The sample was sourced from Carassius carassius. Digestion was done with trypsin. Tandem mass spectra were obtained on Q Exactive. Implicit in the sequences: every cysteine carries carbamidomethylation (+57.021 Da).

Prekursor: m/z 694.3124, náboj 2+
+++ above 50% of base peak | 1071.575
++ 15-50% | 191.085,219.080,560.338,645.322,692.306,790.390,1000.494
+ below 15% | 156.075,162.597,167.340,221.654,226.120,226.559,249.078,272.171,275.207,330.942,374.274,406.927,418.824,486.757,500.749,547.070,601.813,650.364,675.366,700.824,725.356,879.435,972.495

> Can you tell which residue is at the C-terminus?
Lysine, i.e. K.

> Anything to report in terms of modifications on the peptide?
Yes, phosphorylation on S4.

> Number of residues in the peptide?
Peptide length = 12 residues.

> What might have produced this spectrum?
SMVS(ph)LDDGEVKK (secure)

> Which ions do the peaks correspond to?
191.085: a2
219.080: b2
275.207: y2
374.274: y3
486.757: y9-H3PO4++
560.338: y5
601.813: y11-H3PO4++
645.322: parent-H3PO4++
675.366: y6
790.390: y7
972.495: y9-H3PO4
1071.575: y10-H3PO4